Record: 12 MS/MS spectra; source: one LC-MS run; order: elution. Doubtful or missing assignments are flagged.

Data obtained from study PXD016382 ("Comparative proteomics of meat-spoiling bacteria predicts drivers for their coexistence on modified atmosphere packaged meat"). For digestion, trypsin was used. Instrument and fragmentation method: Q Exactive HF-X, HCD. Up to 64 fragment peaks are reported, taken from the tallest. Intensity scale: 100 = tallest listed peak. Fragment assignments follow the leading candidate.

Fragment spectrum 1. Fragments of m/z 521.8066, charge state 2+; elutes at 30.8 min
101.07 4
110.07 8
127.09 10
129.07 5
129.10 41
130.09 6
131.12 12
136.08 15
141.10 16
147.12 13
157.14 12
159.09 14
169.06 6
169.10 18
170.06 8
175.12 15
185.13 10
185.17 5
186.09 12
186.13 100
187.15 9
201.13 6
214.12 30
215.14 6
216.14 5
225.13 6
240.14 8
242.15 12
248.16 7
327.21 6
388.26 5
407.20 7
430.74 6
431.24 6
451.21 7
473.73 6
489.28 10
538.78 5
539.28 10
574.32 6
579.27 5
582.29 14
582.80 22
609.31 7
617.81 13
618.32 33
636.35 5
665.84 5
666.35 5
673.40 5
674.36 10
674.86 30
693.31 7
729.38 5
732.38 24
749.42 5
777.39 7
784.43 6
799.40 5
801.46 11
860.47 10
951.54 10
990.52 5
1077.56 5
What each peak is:
- y1-H2O, 129.10
- y1, 147.12
- b2, 242.15
- y8, 801.46
- y1-NH3, 130.09
- y8-NH3, 784.43
- b2-NH3, 225.13
- y7, 673.40
- y4, 388.26
- immonium Q, 101.07
Sequences that fit: {"LQQVAN[Deamidated]AAVK": "fairly confident"}
Calculated monoisotopic mass: 1041.5819 Da
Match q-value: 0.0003
Organism: Carnobacterium divergens
Residues the ladder does not order: L1-Q2, V4-N6, A7-V9

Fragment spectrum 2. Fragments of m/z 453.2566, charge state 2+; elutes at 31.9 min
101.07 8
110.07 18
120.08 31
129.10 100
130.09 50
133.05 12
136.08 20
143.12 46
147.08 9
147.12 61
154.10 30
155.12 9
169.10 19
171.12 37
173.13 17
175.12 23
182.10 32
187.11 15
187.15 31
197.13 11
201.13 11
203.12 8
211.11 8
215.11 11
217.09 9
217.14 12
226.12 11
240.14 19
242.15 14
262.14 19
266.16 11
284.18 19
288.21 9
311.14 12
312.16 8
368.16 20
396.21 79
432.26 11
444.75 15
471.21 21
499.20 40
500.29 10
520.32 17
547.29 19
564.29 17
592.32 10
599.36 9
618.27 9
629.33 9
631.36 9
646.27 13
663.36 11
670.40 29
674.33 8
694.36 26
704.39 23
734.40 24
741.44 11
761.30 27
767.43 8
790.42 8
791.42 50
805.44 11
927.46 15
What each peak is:
- a2, 143.12
- b2, 171.12
- y6-CH4SO, 670.40
- y6, 734.40
- y1, 175.12
- y4, 564.29
- b3, 242.15
- y7-CH4SO, 741.44
- y5, 663.36
- y7, 805.44
- y4-CH4SO, 500.29
- y2, 288.21
- y5-CH4SO, 599.36
Sequences that fit: {"VAAVEM[Oxidation]IR picked at isotope +1": "fairly confident"}
Calculated monoisotopic mass: 903.4848 Da
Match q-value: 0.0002
Organism: Carnobacterium divergens
Residues the ladder does not order: E5-M6

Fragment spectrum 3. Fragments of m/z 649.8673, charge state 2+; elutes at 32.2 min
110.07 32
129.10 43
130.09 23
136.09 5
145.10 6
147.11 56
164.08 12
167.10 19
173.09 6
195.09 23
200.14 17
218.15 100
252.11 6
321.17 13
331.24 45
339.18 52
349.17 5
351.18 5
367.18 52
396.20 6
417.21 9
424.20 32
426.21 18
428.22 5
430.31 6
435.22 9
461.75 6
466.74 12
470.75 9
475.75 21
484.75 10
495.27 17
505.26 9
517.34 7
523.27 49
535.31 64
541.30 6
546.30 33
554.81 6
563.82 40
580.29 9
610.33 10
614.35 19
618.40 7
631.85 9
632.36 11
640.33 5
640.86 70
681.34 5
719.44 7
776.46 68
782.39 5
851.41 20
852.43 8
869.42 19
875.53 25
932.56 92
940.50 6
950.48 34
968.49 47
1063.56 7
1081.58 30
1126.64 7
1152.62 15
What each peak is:
- y2, 218.15
- y10, 932.56
- precursor-H2O 2+, 640.86
- y8, 776.46
- y11 2+, 535.31
- y1, 147.11
- a4, 339.18
- b4, 367.18
- b6, 523.27
- b11, 968.49
- y3, 331.24
- y1-H2O, 129.10
- y12 2+, 563.82
- b11-H2O, 950.48
- b5, 424.20
- immonium H, 110.07
- b12, 1081.58
- y9, 875.53
- y1-NH3, 130.09
- internal GH, 195.09
- b11-H2O 2+, 475.75
- b10-H2O, 851.41
- internal GH-CO, 167.10
- b10, 869.42
- y13 2+, 614.35
- b10-H2O 2+, 426.21
- a6, 495.27
- y2-H2O, 200.14
- b13, 1152.62
- b11 2+, 484.75
- b7, 580.29
- b6-H2O, 505.26
- b10 2+, 435.22
- y7, 719.44
- y5, 517.34
- b12-H2O, 1063.56
- y6, 618.40
- y12, 1126.64
- internal GHG, 252.11
- b12 2+, 541.30
- y4, 430.31
- a2, 145.10
- a5, 396.20
- b2, 173.09
- y12-H2O 2+, 554.81
- a11, 940.50
- internal GHGV, 351.18
- b4-H2O, 349.17
- b8, 681.34
- b9, 782.39
Sequences that fit: {"ATGHGVGTTSVIAK": "confident"}
Calculated monoisotopic mass: 1297.6990 Da
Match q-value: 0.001
Organism: Carnobacterium divergens
Termini: one end was not made by the enzyme
Residues the ladder does not order: none

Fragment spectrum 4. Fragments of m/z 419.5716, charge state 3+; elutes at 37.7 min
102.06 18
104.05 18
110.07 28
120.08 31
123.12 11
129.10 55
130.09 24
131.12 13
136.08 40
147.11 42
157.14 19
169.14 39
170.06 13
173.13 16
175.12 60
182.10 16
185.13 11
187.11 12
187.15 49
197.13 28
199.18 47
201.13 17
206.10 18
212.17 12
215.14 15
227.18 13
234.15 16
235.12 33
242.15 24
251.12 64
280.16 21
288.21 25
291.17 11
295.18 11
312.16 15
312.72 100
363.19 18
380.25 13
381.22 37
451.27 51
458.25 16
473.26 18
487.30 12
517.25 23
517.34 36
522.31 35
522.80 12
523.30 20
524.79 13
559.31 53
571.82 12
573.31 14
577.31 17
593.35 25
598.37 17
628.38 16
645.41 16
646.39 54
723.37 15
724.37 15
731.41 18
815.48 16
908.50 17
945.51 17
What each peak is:
- y1, 175.12
- y3, 451.27
- immonium Y, 136.08
- y4, 522.31
- immonium H, 110.07
- y5, 593.35
- y2, 288.21
- immonium E, 102.06
- y8, 908.50
Sequences that fit: {"IPHSVEAAYLR picked at isotope +1": "confident"}
Calculated monoisotopic mass: 1254.6721 Da
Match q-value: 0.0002
Organism: Carnobacterium divergens
Residues the ladder does not order: I1-H3, S4-E6

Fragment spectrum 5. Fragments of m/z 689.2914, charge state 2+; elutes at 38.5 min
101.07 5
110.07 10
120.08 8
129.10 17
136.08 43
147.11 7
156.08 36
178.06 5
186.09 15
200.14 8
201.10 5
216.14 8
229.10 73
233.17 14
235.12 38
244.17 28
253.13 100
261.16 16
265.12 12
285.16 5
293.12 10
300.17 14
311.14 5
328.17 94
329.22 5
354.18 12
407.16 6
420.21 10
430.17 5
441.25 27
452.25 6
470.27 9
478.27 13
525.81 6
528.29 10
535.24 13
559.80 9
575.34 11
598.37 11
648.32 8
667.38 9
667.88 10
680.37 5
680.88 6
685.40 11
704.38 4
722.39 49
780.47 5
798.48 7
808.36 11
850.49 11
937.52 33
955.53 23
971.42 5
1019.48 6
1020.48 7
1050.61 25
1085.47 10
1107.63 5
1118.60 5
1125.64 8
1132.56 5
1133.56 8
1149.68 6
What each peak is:
- immonium Y, 136.08
- y5, 535.24
- a2, 265.12
- y7, 808.36
- y4, 420.21
- y9, 1085.47
- b2, 293.12
- y6, 648.32
- b3, 407.16
- y8, 971.42
Sequences that fit: {"YENYC[Carbamidomethyl]LN[Deamidated]GGMR": "fairly confident"}
Calculated monoisotopic mass: 1376.5489 Da
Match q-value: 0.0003
Residues the ladder does not order: Y1-E2, G8-R11

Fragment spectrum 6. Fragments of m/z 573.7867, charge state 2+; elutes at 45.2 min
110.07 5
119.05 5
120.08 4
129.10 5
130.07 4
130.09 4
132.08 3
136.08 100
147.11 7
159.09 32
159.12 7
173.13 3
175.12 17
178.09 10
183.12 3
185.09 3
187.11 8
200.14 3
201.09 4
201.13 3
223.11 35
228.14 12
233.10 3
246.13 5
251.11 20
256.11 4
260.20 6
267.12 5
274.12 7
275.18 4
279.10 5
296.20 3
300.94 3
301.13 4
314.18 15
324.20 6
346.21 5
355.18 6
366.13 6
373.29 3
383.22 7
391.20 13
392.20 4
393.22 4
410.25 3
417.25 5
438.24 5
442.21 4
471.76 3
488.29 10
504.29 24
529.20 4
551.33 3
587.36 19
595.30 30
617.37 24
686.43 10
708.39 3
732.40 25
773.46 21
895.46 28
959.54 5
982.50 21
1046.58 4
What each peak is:
- immonium Y, 136.08
- a2, 223.11
- y7, 895.46
- y6, 732.40
- y5, 617.37
- y4, 504.29
- y8, 982.50
- b2, 251.11
- y1, 175.12
- y3, 391.20
- internal SYD, 366.13
- internal YD, 279.10
- b4, 529.20
- b2-H2O, 233.10
- internal LS-H2O, 183.12
- internal LS-CO, 173.13
- internal LS, 201.13
Sequences that fit: {"YSYDILSER picked at isotope +1": "confident"}
Calculated monoisotopic mass: 1144.5401 Da
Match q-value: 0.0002
Residues the ladder does not order: S7-E8

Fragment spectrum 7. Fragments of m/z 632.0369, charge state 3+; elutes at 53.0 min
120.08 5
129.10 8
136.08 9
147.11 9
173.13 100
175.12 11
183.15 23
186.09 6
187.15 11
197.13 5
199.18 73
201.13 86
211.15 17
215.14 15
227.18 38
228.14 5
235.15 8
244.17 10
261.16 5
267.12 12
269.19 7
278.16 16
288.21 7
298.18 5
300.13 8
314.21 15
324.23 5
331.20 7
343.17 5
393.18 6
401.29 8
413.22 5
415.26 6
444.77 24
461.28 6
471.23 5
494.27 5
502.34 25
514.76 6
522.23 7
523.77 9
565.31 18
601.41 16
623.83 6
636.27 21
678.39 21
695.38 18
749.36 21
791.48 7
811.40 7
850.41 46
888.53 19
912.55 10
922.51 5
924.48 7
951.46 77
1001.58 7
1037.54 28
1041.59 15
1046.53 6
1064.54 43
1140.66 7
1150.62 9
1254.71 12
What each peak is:
- y9, 1037.54
- y6, 695.38
- b2, 215.14
- a2, 187.15
- y1, 147.11
- y10, 1150.62
- y1-H2O, 129.10
- y4, 461.28
- immonium F, 120.08
- y2, 261.16
- y8, 922.51
- b2-H2O, 197.13
Sequences that fit: {"TIDGIKILDNISFSLNK picked at isotope +3": "fairly confident"}
Calculated monoisotopic mass: 1890.0462 Da
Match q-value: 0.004
Organism: Carnobacterium divergens
Residues the ladder does not order: T1-I2, D3-I7, N10-I11, S12-F13, S14-L15

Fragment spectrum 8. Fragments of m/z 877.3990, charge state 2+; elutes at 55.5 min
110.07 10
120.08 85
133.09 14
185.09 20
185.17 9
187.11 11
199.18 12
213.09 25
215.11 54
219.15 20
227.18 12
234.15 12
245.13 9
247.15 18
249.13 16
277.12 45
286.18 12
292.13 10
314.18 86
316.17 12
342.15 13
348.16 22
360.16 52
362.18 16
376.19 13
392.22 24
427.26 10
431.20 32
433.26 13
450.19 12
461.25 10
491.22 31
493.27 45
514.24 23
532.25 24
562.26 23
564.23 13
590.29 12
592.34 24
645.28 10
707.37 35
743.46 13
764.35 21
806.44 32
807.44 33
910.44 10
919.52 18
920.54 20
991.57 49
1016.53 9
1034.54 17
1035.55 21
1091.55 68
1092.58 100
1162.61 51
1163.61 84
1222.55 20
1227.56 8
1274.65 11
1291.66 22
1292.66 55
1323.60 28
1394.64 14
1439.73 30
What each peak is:
- immonium F, 120.08
- b3, 360.16
- b4, 431.20
- y12, 1323.60
- b2, 213.09
- b5, 532.25
- b5-H2O, 514.24
- y6, 764.35
- a2, 185.09
- y11, 1222.55
- y13, 1394.64
- y4, 564.23
- b3-H2O, 342.15
- y3, 450.19
- internal PFA, 316.17
- immonium H, 110.07
- b6-H2O, 645.28
Sequences that fit: {"DPFATMGNGVSLNHMY": "fairly confident"}
Calculated monoisotopic mass: 1752.7600 Da
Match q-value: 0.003
Organism: Carnobacterium divergens
Termini: one end was not made by the enzyme
Residues the ladder does not order: D1-P2, M6-V10, S11-L12, H14-Y16

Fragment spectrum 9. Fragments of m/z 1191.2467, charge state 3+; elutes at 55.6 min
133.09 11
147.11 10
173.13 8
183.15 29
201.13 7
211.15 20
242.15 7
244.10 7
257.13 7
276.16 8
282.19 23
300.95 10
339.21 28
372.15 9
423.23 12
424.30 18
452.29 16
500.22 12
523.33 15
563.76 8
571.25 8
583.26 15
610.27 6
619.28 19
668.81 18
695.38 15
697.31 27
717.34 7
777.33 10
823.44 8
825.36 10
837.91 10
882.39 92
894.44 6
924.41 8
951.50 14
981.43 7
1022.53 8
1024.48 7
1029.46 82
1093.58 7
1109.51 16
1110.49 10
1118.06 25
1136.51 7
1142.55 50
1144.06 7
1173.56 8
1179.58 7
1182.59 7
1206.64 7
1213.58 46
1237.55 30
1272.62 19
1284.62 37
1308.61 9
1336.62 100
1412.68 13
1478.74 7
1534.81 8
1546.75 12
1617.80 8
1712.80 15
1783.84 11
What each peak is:
- b11, 1336.62
- y7, 882.39
- y8, 1029.46
- y9, 1142.55
- y10, 1213.58
- y11, 1284.62
- b10, 1237.55
- internal PI-CO, 183.15
- internal PIAG, 339.21
- y5, 697.31
- y21 2+, 1118.06
- internal PIA, 282.19
- internal PI, 211.15
- b10 2+, 619.28
- b11-CH4SO, 1272.62
- b11 2+, 668.81
- internal PIAGI, 452.29
- y4, 583.26
- y15, 1712.80
- internal PIAGIA, 523.33
- y12, 1412.68
- y3, 423.23
- b13, 1546.75
- y16, 1783.84
- y6, 825.36
- y1, 147.11
- b15 2+, 837.91
- b6, 777.33
- internal DQQ, 372.15
- a11, 1308.61
- a2, 173.13
- y2, 276.16
- b14, 1617.80
- b7, 924.41
- internal DQ, 244.10
- b12 2+, 717.34
- b22 2+, 1179.58
- b2, 201.13
- b8, 981.43
- internal IAG, 242.15
- b21 2+, 1144.06
- internal QQ, 257.13
- b10-H2O 2+, 610.27
Sequences that fit: {"TVEYHM[Oxidation]FGQQVPIAGIAGDQQAALFGQNC[Carbamidomethyl]FEK picked at isotope +1": "fairly confident"}
Calculated monoisotopic mass: 3569.6708 Da
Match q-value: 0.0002
Organism: Carnobacterium divergens
Residues the ladder does not order: T1-V2, E3-M6, G18-Q20

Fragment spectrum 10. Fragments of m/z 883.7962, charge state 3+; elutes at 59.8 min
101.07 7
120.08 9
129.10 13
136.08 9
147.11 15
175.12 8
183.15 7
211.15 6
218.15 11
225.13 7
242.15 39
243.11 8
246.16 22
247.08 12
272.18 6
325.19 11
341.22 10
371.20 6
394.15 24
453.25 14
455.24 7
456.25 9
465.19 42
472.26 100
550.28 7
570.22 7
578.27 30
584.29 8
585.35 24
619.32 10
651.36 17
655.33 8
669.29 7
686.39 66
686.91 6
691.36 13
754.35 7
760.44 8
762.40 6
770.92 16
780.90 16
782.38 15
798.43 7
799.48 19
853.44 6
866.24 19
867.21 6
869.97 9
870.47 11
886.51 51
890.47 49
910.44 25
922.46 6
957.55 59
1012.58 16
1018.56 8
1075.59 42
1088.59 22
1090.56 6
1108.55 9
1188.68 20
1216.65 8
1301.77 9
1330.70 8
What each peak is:
- y4, 472.26
- y6, 686.39
- y9, 957.55
- y8, 886.51
- b2, 242.15
- b8, 910.44
- y5, 585.35
- y10, 1088.59
- y2, 246.16
- y7, 799.48
- y14 2+, 770.92
- b6, 782.38
- internal PLNQ, 453.25
- y16 2+ 13C, 870.47
- internal PLN, 325.19
- b5, 619.32
- b3, 341.22
- immonium Y, 136.08
- b10, 1108.55
- y16 2+, 869.97
- b4, 456.25
- internal NQ, 243.11
- y11, 1216.65
- y12, 1330.70
- y1, 175.12
- internal PLNQMA, 655.33
- internal PLNQM, 584.29
- immonium Q, 101.07
- internal PL-CO, 183.15
- b2-NH3, 225.13
- y14-NH3 2+, 762.40
- internal PL, 211.15
Sequences that fit: {"IQVDYYGAPTPLNQMASITIPEAR picked at isotope +1": "confident"}
Calculated monoisotopic mass: 2647.3316 Da
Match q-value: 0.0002
Organism: Carnobacterium divergens
Residues the ladder does not order: I1-Q2, G7-A8, P9-T10, P11-L12, P21-E22

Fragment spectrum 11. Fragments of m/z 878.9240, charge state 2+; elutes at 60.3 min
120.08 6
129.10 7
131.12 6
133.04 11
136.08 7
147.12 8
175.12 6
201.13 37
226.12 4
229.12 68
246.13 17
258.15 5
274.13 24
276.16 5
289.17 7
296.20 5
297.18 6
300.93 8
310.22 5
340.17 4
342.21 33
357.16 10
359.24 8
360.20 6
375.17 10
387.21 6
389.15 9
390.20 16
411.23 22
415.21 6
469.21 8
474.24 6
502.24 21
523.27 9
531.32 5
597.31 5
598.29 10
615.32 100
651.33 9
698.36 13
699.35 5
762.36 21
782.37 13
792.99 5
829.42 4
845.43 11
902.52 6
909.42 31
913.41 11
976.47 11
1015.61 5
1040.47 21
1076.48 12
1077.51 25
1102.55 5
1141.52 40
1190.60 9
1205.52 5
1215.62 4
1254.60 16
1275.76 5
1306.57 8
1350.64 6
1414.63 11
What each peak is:
- b2, 229.12
- b9, 1141.52
- a2, 201.13
- b3, 342.21
- y7, 909.42
- y9-CH4SO, 1077.51
- internal LC[Carbamidomethyl], 274.13
- y8, 1040.47
- b4, 502.24
- y6, 762.36
- internal LC[Carbamidomethyl]-CO, 246.13
- y10, 1254.60
- y3, 390.20
- b6-H2O, 698.36
- b8-H2O, 976.47
- immonium C(cam), 133.04
- y7-CH4SO, 845.43
- y11, 1414.63
- internal C[Carbamidomethyl]LT, 375.17
- y5-NH3, 598.29
- internal C[Carbamidomethyl]LT-H2O, 357.16
- y10-CH4SO, 1190.60
- internal PQNE, 469.21
- y1, 147.12
- y1-H2O, 129.10
- y11-CH4SO, 1350.64
- internal LLC[Carbamidomethyl], 387.21
- immonium F, 120.08
- a4, 474.24
- y2, 276.16
- y2-H2O, 258.15
- internal PQN, 340.17
- internal PQ, 226.12
Sequences that fit: {"DLLC[Carbamidomethyl]LTMFM[Oxidation]PQNEK picked at isotope +1": "confident"}
Calculated monoisotopic mass: 1754.8042 Da
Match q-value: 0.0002
Residues the ladder does not order: D1-L2, L5-T6, P10-Q11

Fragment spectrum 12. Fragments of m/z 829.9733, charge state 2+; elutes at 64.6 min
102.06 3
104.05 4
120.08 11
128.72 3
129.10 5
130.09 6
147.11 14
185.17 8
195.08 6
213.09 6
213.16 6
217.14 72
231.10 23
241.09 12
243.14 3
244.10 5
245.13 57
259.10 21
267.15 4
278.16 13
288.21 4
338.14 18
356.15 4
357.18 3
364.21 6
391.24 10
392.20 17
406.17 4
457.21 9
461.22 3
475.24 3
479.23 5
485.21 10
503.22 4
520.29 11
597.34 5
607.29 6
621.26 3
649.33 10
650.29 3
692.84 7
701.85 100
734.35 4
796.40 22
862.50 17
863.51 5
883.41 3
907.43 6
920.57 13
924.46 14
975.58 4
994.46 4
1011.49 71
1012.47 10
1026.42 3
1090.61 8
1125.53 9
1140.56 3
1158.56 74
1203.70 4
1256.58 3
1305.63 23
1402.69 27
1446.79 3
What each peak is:
- y8, 862.50
- y1, 147.11
- immonium F, 120.08
- y10, 1090.61
- a2, 185.17
- y1-NH3, 130.09
- b2, 213.16
- y1-H2O, 129.10
- y11, 1203.70
- y9, 975.58
- immonium M, 104.05
- y13, 1446.79
Sequences that fit: {"IVDQLDIPVMAFGLK": "leaning"}